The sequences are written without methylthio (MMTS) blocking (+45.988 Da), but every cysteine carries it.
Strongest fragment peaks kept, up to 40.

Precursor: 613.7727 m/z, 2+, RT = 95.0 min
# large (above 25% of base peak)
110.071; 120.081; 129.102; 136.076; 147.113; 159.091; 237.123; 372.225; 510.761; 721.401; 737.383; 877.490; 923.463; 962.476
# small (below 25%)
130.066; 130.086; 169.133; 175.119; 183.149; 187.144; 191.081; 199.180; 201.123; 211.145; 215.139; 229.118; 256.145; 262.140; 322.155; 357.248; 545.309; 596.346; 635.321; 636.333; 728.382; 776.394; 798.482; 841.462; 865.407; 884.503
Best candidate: CGPWTNLFDK
Confidence: confident
Elemental formula: C55H79N13O15S2 | Theoretical neutral mass: 1225.5260 Da | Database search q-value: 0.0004
Ion assignments: imm(F) 120.081 | y1-H2O 129.102 | y1-NH3 130.086 | y1 147.113 | imm(W) 159.091 | y2 262.140 | y8²⁺ 510.761 | y5 636.333 | y6 737.383 | y7 923.463

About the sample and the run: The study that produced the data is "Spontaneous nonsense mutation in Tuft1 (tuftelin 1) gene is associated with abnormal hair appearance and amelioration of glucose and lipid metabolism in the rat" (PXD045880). The sample originates from Rattus norvegicus. The study asks how a spontaneous nonsense mutation in the Tuft1 gene, found in the BXH6 recombinant inbred rat strain, affects glucose and lipid metabolism. Liver proteomes of four wild-type and four Tuft1 mutant BXH6 rats were compared by label-free DDA proteomics. Sample conditions: strain: BXH6 recombinant inbred; material: liver; genotype: Tuft1 nonsense mutant. Digested with trypsin. Run on Orbitrap Exploris 480, fragmented with HCD.